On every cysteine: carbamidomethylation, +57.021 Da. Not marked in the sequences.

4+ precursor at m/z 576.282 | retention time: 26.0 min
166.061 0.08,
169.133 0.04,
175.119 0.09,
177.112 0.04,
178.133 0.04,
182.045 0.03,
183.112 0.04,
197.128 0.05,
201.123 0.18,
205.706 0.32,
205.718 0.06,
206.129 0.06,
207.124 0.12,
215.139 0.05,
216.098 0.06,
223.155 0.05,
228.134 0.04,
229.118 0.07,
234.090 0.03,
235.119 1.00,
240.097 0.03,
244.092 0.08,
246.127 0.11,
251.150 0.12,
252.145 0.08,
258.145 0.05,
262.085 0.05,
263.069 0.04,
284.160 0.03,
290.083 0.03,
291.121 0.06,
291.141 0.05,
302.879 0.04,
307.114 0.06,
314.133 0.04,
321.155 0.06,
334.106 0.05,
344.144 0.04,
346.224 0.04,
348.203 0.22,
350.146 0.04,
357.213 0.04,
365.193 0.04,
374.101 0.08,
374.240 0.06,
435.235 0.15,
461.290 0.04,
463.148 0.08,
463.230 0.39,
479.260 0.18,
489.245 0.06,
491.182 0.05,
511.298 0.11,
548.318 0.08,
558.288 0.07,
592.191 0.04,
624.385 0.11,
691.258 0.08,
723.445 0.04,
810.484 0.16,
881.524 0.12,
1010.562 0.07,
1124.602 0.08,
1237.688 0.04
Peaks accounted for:
  374.240 y3 +NLK
  511.298 y4 +H
  624.385 y5 +L
  723.445 y6 +V
  810.484 y7 +S
  881.524 y8 +A
  1010.562 y9 +E
  1124.602 y10 +N
  1237.688 y11 +L
  229.118 b2 +VE
  344.144 b3 +D
  491.182 b4 +M[Oxidation]
  691.258 b6 +AE
  357.213 y3-NH3
  201.123 a2
  258.145 int ASV
  334.106 int DM[Oxidation]A
  365.193 int LHN
  463.148 int EDM[Oxidation]A
Sequence: VEDM[Oxidation]AELTCLNEASVLHNLK [0.99]
Mods: oxidation on M4 | Molecular formula: C96H160N26O35S2 | Intensity explained: 24% | Bonds covered: 13 of 19 | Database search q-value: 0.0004 | Observed mass: 2301.099 Da

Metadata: This one is from Mus musculus. Recorded for this sample: treatment: IgG control pull-down. Digestion protease: trypsin. For these measurements the instrument was Q Exactive and fragmentation was done by HCD.